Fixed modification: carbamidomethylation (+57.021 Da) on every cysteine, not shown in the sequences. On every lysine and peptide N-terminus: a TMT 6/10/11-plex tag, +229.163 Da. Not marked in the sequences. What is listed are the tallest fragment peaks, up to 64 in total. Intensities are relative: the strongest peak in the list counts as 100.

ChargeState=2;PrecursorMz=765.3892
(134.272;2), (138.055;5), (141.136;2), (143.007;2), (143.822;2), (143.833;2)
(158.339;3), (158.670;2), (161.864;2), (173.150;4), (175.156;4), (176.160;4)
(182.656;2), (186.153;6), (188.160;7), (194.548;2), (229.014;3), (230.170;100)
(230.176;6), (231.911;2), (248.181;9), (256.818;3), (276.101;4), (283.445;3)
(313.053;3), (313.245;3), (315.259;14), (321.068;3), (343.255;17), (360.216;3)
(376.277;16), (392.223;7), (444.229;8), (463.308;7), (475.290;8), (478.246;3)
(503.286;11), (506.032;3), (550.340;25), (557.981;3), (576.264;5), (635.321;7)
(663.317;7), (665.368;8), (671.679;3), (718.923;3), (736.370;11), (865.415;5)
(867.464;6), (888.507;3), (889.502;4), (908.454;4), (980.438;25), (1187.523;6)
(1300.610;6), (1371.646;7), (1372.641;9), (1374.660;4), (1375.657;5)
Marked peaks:
230.170,cleaved tag
315.259,a1
343.255,b1
376.277,y1
463.308,y2
475.290,a2
503.286,b2
550.340,y3
635.321,a3
663.317,b3
665.368,y4
865.415,b5
867.464,y6
980.438,b6
1187.523,y8
Best candidate: LCCTTDSSK
Match confidence: 0.99
Error: +0.5 ppm
Share of listed intensity explained: 59%
Species: Rattus norvegicus
Neutral mass: 1528.764 Da
Order taken from the database: none

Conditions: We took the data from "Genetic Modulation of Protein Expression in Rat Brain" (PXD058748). Species of origin: Rattus norvegicus. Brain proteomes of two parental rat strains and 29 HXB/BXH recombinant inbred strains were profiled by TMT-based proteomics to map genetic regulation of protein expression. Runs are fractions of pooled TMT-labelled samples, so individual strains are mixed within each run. Sample details: material: whole brain. Proteins were proteolysed with trypsin. Precursors were fragmented using HCD; instrument: Orbitrap Fusion.